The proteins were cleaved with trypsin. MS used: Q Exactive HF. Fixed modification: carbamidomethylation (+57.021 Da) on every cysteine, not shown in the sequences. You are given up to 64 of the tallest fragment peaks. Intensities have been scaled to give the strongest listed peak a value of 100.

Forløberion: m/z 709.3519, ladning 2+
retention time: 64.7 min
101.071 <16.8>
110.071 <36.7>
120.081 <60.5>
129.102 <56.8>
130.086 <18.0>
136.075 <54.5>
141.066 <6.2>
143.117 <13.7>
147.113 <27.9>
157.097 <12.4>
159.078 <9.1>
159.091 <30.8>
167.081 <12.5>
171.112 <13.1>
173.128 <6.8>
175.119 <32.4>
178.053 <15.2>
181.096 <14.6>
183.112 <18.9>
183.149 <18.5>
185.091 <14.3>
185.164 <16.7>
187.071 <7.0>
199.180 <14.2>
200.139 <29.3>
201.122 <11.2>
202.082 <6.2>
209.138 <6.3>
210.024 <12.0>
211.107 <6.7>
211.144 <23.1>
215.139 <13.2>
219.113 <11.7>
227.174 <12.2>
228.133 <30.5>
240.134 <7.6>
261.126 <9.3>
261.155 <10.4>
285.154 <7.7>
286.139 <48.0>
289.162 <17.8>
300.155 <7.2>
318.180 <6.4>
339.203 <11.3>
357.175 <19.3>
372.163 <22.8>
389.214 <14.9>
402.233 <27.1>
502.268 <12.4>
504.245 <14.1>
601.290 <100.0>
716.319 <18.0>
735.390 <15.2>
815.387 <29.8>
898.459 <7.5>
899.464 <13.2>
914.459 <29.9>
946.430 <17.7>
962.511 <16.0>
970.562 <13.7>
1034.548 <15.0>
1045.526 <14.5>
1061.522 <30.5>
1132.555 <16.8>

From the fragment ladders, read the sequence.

A precursor at m/z 709.3519 with charge 2+ means a neutral mass of 1416.689 Da.

y ladder as read from the C-terminus, with water plus a proton (19.018) as the base:
y1 175.119: +156.101 = R
y3 389.214: +214.095 = a gap consistent with D + V
y5 601.290: +212.076 = a gap consistent with D + P
y6 716.319: +115.029 = D
y7 815.387: +99.068 = V
y9 1061.522: +246.135 = a gap consistent with F + V
y10 1132.555: +71.033 = A
From the final y ion to the whole peptide (MH+): 285.14 = a gap consistent with E + R, or V + W

Starting from a proton (1.007), the b series reads from the N-terminus:
b ion 187.071: +186.064 = a gap consistent with W, or A + D, or E + G
b ion 286.139: +99.068 = V
b ion 357.175: +71.036 = A
b ion 504.245: +147.070 = F
b ion 914.459: +410.214 = a gap (residues unknown)

Between the cleavages of b 504.245 and y 815.387, by the precursor mass: 99.07 = V
Between the cleavages of b 914.459 and y 601.290, by the precursor mass: 97.05 = P
Between the cleavages of b 914.459 and y 389.214, by the precursor mass: 115.03 = D

That gives [186.064 Da]VAFVVDPD[214.095 Da]R; these steps do not settle the rest.

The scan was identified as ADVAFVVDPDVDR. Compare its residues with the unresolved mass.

AD accounts for the 186.064 gap (calc. 186.064).
VD accounts for the 214.095 gap (calc. 214.095).
Whole peptide: calculated 1416.689 Da, measured 1416.689.

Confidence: high
Peak assignments: [(175.119, "y1"), (389.214, "y3"), (601.290, "y5"), (716.319, "y6"), (815.387, "y7"), (1061.522, "y9"), (1132.555, "y10"), (187.071, "b2"), (286.139, "b3"), (357.175, "b4"), (504.245, "b5"), (914.459, "b9"), (159.078, "a2"), (318.180, "internal-VAF"), (120.081, "Imm-F")]